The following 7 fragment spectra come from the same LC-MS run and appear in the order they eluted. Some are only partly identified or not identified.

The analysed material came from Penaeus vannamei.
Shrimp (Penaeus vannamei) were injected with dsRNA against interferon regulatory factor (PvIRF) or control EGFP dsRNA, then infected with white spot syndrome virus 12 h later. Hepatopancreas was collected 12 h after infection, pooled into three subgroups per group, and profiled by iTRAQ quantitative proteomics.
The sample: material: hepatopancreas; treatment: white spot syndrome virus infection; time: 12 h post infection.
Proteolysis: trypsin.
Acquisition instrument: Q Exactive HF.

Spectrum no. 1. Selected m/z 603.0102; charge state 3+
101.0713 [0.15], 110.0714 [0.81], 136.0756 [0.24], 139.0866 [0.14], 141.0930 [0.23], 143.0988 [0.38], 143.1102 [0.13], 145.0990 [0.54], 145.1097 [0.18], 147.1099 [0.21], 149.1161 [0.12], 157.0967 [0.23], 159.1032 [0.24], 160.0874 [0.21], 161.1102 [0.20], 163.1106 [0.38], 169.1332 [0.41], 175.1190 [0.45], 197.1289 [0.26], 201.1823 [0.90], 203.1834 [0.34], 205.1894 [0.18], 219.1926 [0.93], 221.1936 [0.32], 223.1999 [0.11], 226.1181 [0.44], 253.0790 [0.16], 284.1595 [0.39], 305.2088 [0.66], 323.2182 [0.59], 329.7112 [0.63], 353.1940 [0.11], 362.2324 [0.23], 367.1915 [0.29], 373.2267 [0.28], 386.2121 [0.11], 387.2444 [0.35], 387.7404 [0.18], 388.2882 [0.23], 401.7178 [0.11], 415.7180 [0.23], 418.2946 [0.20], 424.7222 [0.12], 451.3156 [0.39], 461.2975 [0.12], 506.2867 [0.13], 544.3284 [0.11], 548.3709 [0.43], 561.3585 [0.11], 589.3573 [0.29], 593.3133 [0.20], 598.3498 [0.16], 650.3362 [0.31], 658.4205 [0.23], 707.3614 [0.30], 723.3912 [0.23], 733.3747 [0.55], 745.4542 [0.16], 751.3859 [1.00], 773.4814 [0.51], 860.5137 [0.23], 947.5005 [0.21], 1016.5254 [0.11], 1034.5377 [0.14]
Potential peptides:
* [iTRAQ8plex]-GSGSGTPVSPQK[iTRAQ8plex]P (prob. 99%)
Fragment annotation: 101.0713: imm. Q, 284.1595: internal PVS, 305.2088: intact tag, 362.2324: b1, 387.2444: y4 2+, 506.2867: b3, 548.3709: y2, 593.3133: b4, 650.3362: b5, 658.4205: y3-H2O, 723.3912: y12 2+, 733.3747: b6-H2O, 751.3859: b6, 773.4814: y4, 860.5137: y5, 947.5005: b8, 1016.5254: b9-H2O, 1034.5377: b9

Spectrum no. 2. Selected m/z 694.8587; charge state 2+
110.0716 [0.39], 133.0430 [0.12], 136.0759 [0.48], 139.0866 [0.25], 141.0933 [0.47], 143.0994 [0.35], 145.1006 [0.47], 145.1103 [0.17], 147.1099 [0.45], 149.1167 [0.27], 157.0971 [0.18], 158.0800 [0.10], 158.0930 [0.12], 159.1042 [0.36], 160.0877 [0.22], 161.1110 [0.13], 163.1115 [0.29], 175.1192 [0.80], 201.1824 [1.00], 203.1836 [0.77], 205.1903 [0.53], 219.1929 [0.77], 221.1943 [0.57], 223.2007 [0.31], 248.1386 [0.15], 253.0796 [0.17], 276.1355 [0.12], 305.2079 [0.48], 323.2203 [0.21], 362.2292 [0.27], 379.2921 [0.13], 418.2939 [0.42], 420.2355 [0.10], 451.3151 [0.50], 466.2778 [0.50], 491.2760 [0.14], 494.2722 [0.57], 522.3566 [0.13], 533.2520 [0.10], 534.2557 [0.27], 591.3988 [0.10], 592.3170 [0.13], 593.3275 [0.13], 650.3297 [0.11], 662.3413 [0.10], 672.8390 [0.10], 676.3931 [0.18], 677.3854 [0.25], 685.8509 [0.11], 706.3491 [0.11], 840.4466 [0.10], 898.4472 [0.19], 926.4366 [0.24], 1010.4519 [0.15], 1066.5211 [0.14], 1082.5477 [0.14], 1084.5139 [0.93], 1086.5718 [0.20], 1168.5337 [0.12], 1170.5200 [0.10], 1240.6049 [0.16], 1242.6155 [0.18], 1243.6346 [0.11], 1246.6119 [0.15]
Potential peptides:
* [iTRAQ8plex]-GETFTITC[Carbamidomethyl]R (prob. 80%)
* other (prob. 20%)
Fragment annotation: 133.0430: imm. C(cam), 158.0930: y1-NH3, 175.1192: y1, 362.2292: b1, 491.2760: b2, 592.3170: b3, 650.3297: y5, 685.8509: parent-H2O 2+, 840.4466: b5, 898.4472: y7, 1010.4519: y8-NH3

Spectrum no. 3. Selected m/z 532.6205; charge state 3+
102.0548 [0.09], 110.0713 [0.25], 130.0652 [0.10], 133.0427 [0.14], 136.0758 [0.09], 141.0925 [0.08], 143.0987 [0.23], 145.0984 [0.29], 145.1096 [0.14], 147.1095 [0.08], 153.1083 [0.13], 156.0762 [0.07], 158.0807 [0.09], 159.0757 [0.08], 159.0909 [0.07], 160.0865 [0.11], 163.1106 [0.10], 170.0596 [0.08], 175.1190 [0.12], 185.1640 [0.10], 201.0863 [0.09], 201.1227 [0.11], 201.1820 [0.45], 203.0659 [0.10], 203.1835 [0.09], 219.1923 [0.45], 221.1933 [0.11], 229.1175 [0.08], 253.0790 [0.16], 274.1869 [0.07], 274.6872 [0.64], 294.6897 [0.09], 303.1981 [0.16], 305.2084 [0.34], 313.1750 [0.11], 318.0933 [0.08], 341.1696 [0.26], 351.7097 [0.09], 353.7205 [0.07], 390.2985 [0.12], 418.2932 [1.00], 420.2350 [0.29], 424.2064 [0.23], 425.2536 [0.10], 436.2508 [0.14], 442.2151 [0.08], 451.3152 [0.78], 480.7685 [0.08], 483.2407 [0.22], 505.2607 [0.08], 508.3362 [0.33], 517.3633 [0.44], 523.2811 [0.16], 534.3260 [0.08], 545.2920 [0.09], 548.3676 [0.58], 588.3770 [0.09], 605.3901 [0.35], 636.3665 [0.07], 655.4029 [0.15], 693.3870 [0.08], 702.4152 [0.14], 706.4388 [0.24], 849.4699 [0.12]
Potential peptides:
* [iTRAQ8plex]-MSLGSC[Carbamidomethyl]FGK[iTRAQ8plex] at M+1 (prob. 90%)
Fragment annotation: 133.0427: imm. C(cam), 305.2084: intact tag, 436.2508: b1, 451.3152: y1, 508.3362: y2, 523.2811: b2, 636.3665: b3, 655.4029: y3, 693.3870: b4

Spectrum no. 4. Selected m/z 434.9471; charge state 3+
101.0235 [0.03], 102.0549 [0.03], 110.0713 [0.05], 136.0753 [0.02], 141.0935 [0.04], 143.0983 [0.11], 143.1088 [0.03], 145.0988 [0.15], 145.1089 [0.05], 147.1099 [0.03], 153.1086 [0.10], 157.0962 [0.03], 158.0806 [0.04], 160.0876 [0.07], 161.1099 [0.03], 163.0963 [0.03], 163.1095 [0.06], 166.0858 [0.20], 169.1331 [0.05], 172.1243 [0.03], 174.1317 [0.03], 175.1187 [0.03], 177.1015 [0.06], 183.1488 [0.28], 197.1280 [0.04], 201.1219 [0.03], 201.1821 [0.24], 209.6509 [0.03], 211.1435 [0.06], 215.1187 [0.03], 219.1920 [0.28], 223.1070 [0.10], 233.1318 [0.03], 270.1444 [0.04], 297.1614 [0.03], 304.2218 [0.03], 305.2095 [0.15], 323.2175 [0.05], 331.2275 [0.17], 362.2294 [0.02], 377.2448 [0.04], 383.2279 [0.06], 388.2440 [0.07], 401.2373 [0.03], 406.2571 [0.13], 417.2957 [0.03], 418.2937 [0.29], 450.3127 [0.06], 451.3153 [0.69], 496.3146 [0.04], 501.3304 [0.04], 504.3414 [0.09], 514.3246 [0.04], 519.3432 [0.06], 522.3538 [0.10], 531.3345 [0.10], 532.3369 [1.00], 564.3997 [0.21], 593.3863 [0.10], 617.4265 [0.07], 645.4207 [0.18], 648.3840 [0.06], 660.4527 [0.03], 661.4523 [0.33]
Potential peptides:
* SLLSLPQLK[iTRAQ8plex] (prob. 90%)
* SLLSLQPLK[iTRAQ8plex] (prob. 5%)
Two adjacent residues could be the other way round.
Fragment annotation (top candidate): 201.1219: b2, 305.2095: intact tag, 383.2279: b4-H2O, 401.2373: b4, 451.3153: y1, 496.3146: b5-H2O, 514.3246: b5, 564.3997: y2

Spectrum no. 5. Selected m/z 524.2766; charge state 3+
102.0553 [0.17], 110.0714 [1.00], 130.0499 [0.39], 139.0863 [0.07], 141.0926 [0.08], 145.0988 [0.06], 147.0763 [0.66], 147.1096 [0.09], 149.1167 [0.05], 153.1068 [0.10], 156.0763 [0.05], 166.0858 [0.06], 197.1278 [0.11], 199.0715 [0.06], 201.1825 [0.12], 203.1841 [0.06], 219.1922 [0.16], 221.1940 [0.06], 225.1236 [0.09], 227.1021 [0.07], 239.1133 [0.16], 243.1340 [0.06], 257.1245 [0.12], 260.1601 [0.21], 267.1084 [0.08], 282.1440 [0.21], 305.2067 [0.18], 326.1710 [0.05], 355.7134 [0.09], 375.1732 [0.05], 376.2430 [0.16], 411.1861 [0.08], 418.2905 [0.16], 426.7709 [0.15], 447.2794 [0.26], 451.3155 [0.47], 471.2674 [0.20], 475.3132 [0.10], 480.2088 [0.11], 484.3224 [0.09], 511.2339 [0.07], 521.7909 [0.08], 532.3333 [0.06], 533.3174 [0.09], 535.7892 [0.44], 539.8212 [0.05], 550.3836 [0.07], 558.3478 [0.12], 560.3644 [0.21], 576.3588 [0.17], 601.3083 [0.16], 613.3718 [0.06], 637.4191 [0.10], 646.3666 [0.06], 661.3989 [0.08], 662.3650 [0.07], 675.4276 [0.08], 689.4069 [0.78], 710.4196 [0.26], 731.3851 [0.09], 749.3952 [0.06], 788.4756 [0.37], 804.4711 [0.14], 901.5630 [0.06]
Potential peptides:
* [iTRAQ8plex]-IGTVEHEMLHT (prob. 99%)
Fragment annotation: 102.0553: y1-H2O, 110.0714: imm. H, 239.1133: y2-H2O, 257.1245: y2, 375.1732: y6-H2O 2+, 418.2905: b1, 471.2674: b6 2+, 475.3132: b2, 535.7892: b7 2+, 558.3478: b3-H2O, 576.3588: b3, 601.3083: b8 2+, 675.4276: b4, 804.4711: b5

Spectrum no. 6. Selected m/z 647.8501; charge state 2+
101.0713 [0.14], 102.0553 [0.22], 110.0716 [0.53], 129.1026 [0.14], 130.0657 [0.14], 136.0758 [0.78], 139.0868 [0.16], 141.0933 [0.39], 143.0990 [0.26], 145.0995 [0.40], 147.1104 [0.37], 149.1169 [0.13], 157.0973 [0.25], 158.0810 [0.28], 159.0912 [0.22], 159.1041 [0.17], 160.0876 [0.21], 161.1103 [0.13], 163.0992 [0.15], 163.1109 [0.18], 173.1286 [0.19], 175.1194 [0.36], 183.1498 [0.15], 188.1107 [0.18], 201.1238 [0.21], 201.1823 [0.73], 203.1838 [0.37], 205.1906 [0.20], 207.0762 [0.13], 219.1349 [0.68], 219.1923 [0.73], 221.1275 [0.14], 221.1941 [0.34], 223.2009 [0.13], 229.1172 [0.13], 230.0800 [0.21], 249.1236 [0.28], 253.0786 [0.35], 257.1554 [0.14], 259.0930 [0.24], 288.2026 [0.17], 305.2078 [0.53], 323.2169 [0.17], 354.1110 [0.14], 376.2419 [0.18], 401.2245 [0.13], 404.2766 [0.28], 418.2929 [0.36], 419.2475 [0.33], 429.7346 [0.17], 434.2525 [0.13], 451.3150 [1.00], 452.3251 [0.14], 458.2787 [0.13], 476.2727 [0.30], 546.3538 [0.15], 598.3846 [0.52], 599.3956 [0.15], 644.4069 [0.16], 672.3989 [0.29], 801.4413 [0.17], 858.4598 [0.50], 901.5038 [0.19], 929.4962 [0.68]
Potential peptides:
* [iTRAQ8plex]-NGPVEGAFTV (prob. 99%)
Fragment annotation: 102.0553: imm. E, 201.1238: y2-H2O, 219.1349: y2, 419.2475: b1, 476.2727: b2, 672.3989: b4, 801.4413: b5, 858.4598: b6, 901.5038: a7, 929.4962: b7

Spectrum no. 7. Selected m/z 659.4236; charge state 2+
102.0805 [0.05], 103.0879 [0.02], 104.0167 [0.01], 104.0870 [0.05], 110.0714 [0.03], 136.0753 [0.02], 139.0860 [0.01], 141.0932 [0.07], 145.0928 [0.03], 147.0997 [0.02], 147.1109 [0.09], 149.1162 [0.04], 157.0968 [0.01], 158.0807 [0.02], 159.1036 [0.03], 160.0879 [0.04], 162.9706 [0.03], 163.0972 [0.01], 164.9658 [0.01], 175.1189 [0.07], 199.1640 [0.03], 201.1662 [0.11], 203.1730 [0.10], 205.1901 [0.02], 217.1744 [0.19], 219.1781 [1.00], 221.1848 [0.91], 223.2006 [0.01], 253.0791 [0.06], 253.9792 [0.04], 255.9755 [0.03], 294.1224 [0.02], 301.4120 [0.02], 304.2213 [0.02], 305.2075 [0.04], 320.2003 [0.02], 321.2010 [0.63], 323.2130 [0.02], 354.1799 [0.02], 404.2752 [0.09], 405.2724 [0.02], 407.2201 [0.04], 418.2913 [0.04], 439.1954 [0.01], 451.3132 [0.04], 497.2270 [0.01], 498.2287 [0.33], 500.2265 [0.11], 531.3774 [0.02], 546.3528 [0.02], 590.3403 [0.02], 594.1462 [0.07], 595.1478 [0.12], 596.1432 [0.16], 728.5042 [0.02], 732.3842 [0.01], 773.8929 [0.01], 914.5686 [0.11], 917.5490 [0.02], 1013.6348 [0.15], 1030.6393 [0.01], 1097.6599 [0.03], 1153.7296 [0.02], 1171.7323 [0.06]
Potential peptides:
* [iTRAQ8plex]-VGEITLLLR (prob. 45%)
* other (prob. 55%)
Fragment annotation: 175.1189: y1, 404.2752: b1, 590.3403: b3, 728.5042: y6, 914.5686: y8, 917.5490: b6, 1030.6393: b7